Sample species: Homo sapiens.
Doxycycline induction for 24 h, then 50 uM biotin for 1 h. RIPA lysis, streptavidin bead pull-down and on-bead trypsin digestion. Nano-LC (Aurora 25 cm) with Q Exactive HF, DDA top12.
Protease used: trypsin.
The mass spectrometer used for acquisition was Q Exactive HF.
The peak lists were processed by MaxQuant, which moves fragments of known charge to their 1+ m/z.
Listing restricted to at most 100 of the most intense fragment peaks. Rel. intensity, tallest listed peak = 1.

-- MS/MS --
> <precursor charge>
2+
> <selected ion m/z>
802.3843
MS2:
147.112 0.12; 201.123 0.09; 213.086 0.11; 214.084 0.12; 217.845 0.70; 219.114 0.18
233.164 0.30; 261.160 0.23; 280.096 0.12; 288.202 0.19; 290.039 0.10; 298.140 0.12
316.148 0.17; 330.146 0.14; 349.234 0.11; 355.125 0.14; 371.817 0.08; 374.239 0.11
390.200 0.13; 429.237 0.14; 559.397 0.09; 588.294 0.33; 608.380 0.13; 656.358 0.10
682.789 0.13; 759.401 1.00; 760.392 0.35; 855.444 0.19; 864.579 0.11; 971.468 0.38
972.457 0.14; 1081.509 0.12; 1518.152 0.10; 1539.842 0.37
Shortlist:
#1 FLEENPDPSASEIR, 0.90
Mods: none
Mass error: +0.9 ppm
Intensity explained: 32%
Bonds covered: 5 of 13
Protein match: DNA-directed RNA polymerase I subunit RPA1 (POLR1A, O95602)
Residues: 145-158
Measured neutral mass: 1602.754 Da
Fragment ions: 288.202 -> y(2) | 759.401 -> y(7) | 971.468 -> y(9) | 261.160 -> b(2) | 390.200 -> b(3) | 233.164 -> a(2)